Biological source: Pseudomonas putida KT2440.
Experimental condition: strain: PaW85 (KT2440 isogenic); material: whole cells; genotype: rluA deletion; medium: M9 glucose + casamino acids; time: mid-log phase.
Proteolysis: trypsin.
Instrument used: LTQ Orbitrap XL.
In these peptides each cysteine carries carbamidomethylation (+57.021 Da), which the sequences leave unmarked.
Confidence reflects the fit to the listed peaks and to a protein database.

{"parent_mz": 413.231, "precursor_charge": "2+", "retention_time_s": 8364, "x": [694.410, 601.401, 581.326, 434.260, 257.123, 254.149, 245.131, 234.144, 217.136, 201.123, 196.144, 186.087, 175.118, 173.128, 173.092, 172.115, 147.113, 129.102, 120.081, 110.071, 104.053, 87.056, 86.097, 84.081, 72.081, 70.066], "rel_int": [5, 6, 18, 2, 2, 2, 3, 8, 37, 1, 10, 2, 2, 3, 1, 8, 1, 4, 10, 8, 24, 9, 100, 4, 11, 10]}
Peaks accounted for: 147.113 [y1+]; 234.144 [y2+]; 434.260 [y4+]; 581.326 [y5+]; 694.410 [y6+]; 245.131 [b2+]; 129.102 [y1-H2O+]; 217.136 [a2+]; 173.128 [internal-SL-CO]; 201.123 [internal-SL]; 84.081 [imm(K-NH3)]; 86.097 [imm(L/I)]; 104.053 [imm(M)]; 120.081 [imm(F)]
Peptide call: MLFSLSK
Certainty: good, 95%
Also possible: MLSFISK [speculative, 5%]
PTMs: none
Molecular formula: C38H64N8O10S
Organism: Pseudomonas putida
Observed mass: 824.447 Da